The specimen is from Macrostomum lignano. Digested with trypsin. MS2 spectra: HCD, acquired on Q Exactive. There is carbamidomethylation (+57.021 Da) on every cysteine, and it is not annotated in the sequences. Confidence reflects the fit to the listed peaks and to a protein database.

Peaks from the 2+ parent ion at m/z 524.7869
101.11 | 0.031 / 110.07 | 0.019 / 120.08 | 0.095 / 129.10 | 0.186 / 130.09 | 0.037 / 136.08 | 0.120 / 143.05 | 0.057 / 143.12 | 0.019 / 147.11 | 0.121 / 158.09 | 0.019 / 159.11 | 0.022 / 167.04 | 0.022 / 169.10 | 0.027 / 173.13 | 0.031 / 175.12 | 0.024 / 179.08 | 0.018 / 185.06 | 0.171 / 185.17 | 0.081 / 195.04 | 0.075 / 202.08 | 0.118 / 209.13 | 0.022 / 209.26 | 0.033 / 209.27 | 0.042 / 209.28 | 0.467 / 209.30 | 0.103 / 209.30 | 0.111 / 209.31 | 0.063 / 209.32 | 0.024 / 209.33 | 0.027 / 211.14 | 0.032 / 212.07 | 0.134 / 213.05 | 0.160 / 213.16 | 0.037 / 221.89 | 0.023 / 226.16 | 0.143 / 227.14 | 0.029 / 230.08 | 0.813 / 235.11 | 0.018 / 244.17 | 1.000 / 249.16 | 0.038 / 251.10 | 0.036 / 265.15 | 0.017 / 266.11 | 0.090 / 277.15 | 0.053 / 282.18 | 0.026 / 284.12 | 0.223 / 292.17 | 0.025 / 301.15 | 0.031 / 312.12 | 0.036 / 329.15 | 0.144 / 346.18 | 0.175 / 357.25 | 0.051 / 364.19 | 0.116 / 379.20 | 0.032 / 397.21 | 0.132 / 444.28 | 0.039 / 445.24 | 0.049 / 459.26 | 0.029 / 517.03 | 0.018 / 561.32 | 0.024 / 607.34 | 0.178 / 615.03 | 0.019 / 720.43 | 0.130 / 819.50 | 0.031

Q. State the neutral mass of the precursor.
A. M = (m/z − 1.00728) × 2 = 1047.559 Da.

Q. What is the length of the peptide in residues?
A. 9 residues in total.

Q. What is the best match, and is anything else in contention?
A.
#1 DNVIYSIPK - 99%

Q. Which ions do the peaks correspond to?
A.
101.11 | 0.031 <imm(K)> / 110.07 | 0.019 <unassigned> / 120.08 | 0.095 <unassigned> / 129.10 | 0.186 <y(1)-H2O+> / 130.09 | 0.037 <y(1)-NH3+> / 136.08 | 0.120 <imm(Y)> / 143.05 | 0.057 <unassigned> / 143.12 | 0.019 <unassigned> / 147.11 | 0.121 <y(1)+> / 158.09 | 0.019 <unassigned> / 159.11 | 0.022 <unassigned> / 167.04 | 0.022 <unassigned> / 169.10 | 0.027 <unassigned> / 173.13 | 0.031 <unassigned> / 175.12 | 0.024 <unassigned> / 179.08 | 0.018 <unassigned> / 185.06 | 0.171 <unassigned> / 185.17 | 0.081 <int. VI-CO> / 195.04 | 0.075 <unassigned> / 202.08 | 0.118 <a(2)+> / 209.13 | 0.022 <unassigned> / 209.26 | 0.033 <unassigned> / 209.27 | 0.042 <unassigned> / 209.28 | 0.467 <unassigned> / 209.30 | 0.103 <unassigned> / 209.30 | 0.111 <unassigned> / 209.31 | 0.063 <unassigned> / 209.32 | 0.024 <unassigned> / 209.33 | 0.027 <unassigned> / 211.14 | 0.032 <int. IP> / 212.07 | 0.134 <b(2)-H2O+> / 213.05 | 0.160 <b(2)-NH3+> / 213.16 | 0.037 <int. VI> / 221.89 | 0.023 <unassigned> / 226.16 | 0.143 <y(2)-H2O+> / 227.14 | 0.029 <y(2)-NH3+> / 230.08 | 0.813 <b(2)+> / 235.11 | 0.018 <unassigned> / 244.17 | 1.000 <y(2)+> / 249.16 | 0.038 <int. IY-CO> / 251.10 | 0.036 <int. YS> / 265.15 | 0.017 <unassigned> / 266.11 | 0.090 <unassigned> / 277.15 | 0.053 <int. IY> / 282.18 | 0.026 <unassigned> / 284.12 | 0.223 <unassigned> / 292.17 | 0.025 <unassigned> / 301.15 | 0.031 <a(3)+> / 312.12 | 0.036 <b(3)-NH3+> / 329.15 | 0.144 <b(3)+> / 346.18 | 0.175 <int. IYS-H2O> / 357.25 | 0.051 <y(3)+> / 364.19 | 0.116 <int. IYS> / 379.20 | 0.032 <unassigned> / 397.21 | 0.132 <unassigned> / 444.28 | 0.039 <y(4)+> / 445.24 | 0.049 <unassigned> / 459.26 | 0.029 <unassigned> / 517.03 | 0.018 <unassigned> / 561.32 | 0.024 <unassigned> / 607.34 | 0.178 <y(5)+> / 615.03 | 0.019 <unassigned> / 720.43 | 0.130 <y(6)+> / 819.50 | 0.031 <y(7)+>

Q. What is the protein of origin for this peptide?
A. VWFD domain-containing protein (A0A1I8H5S9), residues 1804 to 1812 (shared; other genes: 3).

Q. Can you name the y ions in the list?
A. y1, y2, y3, y4, y5, y6 and y7.

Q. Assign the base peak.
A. The signal at m/z 244.17 is annotated y(2)+: the last 2 residues (PK), charge 1+.